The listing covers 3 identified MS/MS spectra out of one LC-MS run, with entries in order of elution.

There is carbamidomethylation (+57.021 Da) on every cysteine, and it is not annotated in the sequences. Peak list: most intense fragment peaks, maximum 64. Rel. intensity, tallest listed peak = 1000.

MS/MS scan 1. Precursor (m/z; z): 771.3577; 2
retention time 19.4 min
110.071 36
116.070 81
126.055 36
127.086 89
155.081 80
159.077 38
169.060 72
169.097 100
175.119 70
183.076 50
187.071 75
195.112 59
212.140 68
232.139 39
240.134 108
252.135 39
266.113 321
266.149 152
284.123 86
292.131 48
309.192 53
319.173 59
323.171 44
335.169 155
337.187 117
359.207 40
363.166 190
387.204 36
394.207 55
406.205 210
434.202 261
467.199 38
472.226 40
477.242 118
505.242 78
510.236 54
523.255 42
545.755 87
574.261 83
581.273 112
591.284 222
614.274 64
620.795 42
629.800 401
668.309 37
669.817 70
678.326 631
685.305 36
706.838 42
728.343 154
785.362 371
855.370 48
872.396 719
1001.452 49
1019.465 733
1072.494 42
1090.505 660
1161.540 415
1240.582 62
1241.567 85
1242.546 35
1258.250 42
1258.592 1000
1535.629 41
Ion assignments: 175.119 y1 | 232.139 y2 | 319.173 y3 | 406.205 y4 | 477.242 y5 | 591.284 y6 | 728.343 y7 | 785.362 y8 | 872.396 y9 | 1019.465 y10 | 510.236 y10++ | 1090.505 y11 | 545.755 y11++ | 1161.540 y12 | 581.273 y12++ | 1258.592 y13 | 629.800 y13++ | 678.326 y14++ | 706.838 y15++ | 187.071 b2 | 284.123 b3 | 523.255 b6 | 574.261 y6-NH3 | 855.370 y9-NH3 | 1001.452 y10-H2O | 1072.494 y11-H2O | 1240.582 y13-H2O | 1241.567 y13-NH3 | 620.795 y13-H2O++ | 669.817 y14-NH3++ | 169.060 b2-H2O | 266.113 b3-H2O | 363.166 b4-H2O | 434.202 b5-H2O | 505.242 b6-H2O | 159.077 a2 | 127.086 internal GP-CO | 155.081 internal GP | 169.097 internal PA | 195.112 internal PP | 240.134 internal PAA | 252.135 internal GPP | 266.149 internal PPA | 292.131 internal FSG | 323.171 internal GPPA | 337.187 internal PPAA | 387.204 internal PAAF | 110.071 H immonium
Best match: EGPPAAFSGHNASSGR
Assignment confidence: very strong, 99%
Chemical formula: C64H96N22O23

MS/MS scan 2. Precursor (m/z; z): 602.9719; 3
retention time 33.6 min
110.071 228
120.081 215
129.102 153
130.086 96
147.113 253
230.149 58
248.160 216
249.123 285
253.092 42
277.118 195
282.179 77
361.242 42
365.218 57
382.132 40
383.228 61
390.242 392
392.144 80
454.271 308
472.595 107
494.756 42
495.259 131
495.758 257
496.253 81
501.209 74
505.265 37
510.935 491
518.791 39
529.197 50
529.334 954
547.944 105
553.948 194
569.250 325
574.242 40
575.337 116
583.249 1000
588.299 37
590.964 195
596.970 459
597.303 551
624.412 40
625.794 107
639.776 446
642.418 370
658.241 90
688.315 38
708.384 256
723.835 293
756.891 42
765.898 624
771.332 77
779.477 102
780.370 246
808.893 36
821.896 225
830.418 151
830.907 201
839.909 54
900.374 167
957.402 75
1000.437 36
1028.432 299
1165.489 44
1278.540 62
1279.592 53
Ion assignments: 147.113 y1 | 248.160 y2 | 361.242 y3 | 529.334 y5 | 642.418 y6 | 779.477 y7 | 390.242 y7++ | 454.271 y9++ | 518.791 y10++ | 575.337 y11++ | 708.384 y13++ | 472.595 y13+++ | 765.898 y14++ | 510.935 y14+++ | 830.418 y15++ | 553.948 y15+++ | 277.118 b2 | 392.144 b3 | 658.241 b5 | 771.332 b6 | 900.374 b7 | 957.402 b8 | 1028.432 b9 | 1165.489 b10 | 583.249 b10++ | 688.315 b12++ | 723.835 b13++ | 780.370 b14++ | 830.907 b15++ | 129.102 y1-H2O | 130.086 y1-NH3 | 230.149 y2-H2O | 624.412 y6-H2O | 756.891 y14-H2O++ | 574.242 b10-H2O++ | 821.896 b15-H2O++ | 249.123 a2 | 1000.437 a9 | 596.970 precursor-H2O+++ | 597.303 precursor-NH3+++ | 253.092 internal DH | 282.179 internal LPA | 383.228 internal PALT | 110.071 H immonium | 120.081 F immonium
Best match: FEDHEIEGAHLPALTK
Assignment confidence: very strong, 99%
Chemical formula: C81H123N21O26

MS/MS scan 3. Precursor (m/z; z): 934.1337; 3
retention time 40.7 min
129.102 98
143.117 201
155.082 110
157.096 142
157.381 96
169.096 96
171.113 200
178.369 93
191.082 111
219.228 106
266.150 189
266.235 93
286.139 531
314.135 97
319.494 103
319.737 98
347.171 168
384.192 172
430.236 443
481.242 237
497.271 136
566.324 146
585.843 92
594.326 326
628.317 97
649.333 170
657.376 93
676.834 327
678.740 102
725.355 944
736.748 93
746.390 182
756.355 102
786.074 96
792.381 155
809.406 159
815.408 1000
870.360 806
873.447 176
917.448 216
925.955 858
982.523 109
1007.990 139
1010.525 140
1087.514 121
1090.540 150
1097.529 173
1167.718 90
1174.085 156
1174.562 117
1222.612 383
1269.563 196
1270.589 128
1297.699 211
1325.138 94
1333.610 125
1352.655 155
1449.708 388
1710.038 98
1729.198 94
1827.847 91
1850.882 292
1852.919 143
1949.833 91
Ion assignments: 430.236 y4 | 657.376 y6 | 873.447 y8 | 1097.529 y10 | 1269.563 y12 | 792.381 y15++ | 1850.882 y18 | 925.955 y18++ | 1174.085 y23++ | 1222.612 y24++ | 171.113 b2 | 286.139 b3 | 1007.990 b21++ | 917.448 y18-NH3++ | 143.117 a2 | 266.150 internal APP | 481.242 internal PPASQ | 497.271 internal PASQI | 594.326 internal PPASQI
Best match: AVDAPPASQIPGLSNLGDSHSENLPGTR
Assignment confidence: strong, 90%
Chemical formula: C118H190N36O43

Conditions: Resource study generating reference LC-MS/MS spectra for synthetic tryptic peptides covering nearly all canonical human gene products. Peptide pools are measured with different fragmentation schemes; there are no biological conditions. Conditions of this sample: run type: standard. Fragmentation method: HCD. These are synthetic peptides, not a digest.